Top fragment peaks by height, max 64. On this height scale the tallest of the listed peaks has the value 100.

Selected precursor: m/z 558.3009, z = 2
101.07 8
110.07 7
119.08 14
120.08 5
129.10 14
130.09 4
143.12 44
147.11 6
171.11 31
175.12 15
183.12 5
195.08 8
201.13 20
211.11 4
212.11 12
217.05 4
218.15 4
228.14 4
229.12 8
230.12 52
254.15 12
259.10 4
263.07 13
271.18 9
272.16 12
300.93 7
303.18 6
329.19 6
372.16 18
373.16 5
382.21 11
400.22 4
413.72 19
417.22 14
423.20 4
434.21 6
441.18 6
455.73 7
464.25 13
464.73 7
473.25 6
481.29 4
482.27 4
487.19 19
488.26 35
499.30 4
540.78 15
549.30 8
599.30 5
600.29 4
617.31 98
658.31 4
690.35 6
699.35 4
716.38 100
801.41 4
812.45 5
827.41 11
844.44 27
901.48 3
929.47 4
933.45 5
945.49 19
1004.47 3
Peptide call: GLTQVEANQR
Confidence: confident, 99%
PTMs: none; Formula: C45H78N16O17; Monoisotopic mass: 1114.5731 Da; Precursor mass error: +12.7 ppm; Share of listed intensity explained: 74%; Neutral mass: 1114.587 Da
Fragment matches:
y6+	716.38
y5+	617.31
int(TQ)	230.12
a2+	143.12
y4+	488.26
b2+	171.11
y7+	844.44
int(VE-CO)	201.13
y8+	945.49
y7-H2O++	413.72
y1+	175.12
y3+	417.22
y8-H2O++	464.25
b3+	272.16
b3-H2O+	254.15
int(TQ-H2O)	212.11
b4-H2O+	382.21
y7-NH3+	827.41
int(VE)	229.12
precursor-H2O++	549.30
immonium Q	101.07
y8-NH3++	464.73
int(TQV)	329.19
y2+	303.18
y8++	473.25
y5-H2O+	599.30
int(QV)	228.14
b5+	499.30
b5-H2O+	481.29
b5-NH3+	482.27
y6-NH3+	699.35
b4+	400.22
int(VE-H2O)	211.11

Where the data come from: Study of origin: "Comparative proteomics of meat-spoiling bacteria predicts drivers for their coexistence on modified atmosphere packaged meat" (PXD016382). The digesting enzyme was trypsin. Fragmentation was carried out by HCD, with Q Exactive HF-X as the instrument.